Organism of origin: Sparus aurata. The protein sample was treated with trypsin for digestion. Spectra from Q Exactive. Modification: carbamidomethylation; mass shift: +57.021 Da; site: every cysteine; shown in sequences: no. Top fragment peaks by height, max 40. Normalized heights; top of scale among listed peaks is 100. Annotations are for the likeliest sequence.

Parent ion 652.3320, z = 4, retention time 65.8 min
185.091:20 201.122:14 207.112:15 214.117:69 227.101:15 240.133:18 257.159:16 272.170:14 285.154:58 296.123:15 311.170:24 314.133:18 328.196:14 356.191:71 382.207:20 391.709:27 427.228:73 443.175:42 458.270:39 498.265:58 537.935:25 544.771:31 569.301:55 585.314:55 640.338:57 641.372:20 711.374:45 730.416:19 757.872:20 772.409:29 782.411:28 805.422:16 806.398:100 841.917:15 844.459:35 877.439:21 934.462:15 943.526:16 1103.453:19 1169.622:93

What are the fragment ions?
458.270 is y4, 730.416 is y7, 844.459 is y8, 943.526 is y9, 1169.622 is y11, 585.314 is y11^2, 757.872 is y14^2, 806.398 is y15^2, 537.935 is y15^3, 841.917 is y16^2, 877.439 is y17^2, 214.117 is b3, 285.154 is b4, 356.191 is b5, 427.228 is b6, 498.265 is b7, 569.301 is b8, 640.338 is b9, 711.374 is b10, 782.411 is b11, 328.196 is y6-H2O^2, 257.159 is a4, 185.091 is internal PS, 227.101 is internal EP, 240.133 is internal AAP, 296.123 is internal PSE-H2O, 311.170 is internal AAAP, 314.133 is internal PSE, 443.175 is internal PSEE

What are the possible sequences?
AAAAAAAAAAAAAAPSEEPEVNGSKPVSR (99%)